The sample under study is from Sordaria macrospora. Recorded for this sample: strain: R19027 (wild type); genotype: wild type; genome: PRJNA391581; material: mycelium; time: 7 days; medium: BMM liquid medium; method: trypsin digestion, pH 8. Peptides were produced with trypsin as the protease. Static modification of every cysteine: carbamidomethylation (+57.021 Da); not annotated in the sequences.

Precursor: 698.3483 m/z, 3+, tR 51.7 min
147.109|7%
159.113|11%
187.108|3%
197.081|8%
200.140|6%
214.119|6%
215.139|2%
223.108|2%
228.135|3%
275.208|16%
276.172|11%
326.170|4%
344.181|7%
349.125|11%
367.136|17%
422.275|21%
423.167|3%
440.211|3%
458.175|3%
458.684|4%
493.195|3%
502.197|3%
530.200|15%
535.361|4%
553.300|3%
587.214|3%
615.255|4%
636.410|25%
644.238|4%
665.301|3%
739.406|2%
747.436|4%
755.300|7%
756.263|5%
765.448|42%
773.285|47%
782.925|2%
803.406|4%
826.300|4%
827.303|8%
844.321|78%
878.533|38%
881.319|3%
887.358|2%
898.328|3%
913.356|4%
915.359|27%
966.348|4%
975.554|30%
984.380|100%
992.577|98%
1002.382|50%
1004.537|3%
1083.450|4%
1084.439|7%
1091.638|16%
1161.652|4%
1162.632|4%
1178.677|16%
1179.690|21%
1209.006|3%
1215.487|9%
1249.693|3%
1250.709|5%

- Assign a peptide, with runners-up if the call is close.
  NDHYGGEAASVNLETLFKK (prob. 99%)

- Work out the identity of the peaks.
    159.113 internal SV-CO
  187.108 internal SV
  200.140 internal NL-CO
  214.119 internal VN
  215.139 internal TL
  228.135 internal NL
  275.208 y2
  276.172 internal FK
  326.170 internal LET-H2O
  344.181 internal LET
  349.125 b3-H2O
  367.136 b3
  422.275 y3
  458.175 b9++
  530.200 b4
  535.361 y4
  587.214 b5
  636.410 y5
  644.238 b6
  747.436 y6-H2O
  756.263 b7-NH3
  765.448 y6
  773.285 b7
  826.300 b8-H2O
  827.303 b8-NH3
  844.321 b8
  878.533 y7
  887.358 a9
  898.328 b9-NH3
  915.359 b9
  975.554 y8-NH3
  984.380 b10-H2O
  992.577 y8
  1002.382 b10
  1083.450 b11-H2O
  1084.439 b11-NH3
  1091.638 y9
  1161.652 y10-NH3
  1178.677 y10
  1179.690 y10 M+1
  1215.487 b12

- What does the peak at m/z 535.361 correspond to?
  m/z 535.361 represents y4, namely the last 4 residues (LFKK), charge 1+.

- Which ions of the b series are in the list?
  b3, b4, b5, b6, b7, b8, b9, b10 and b12.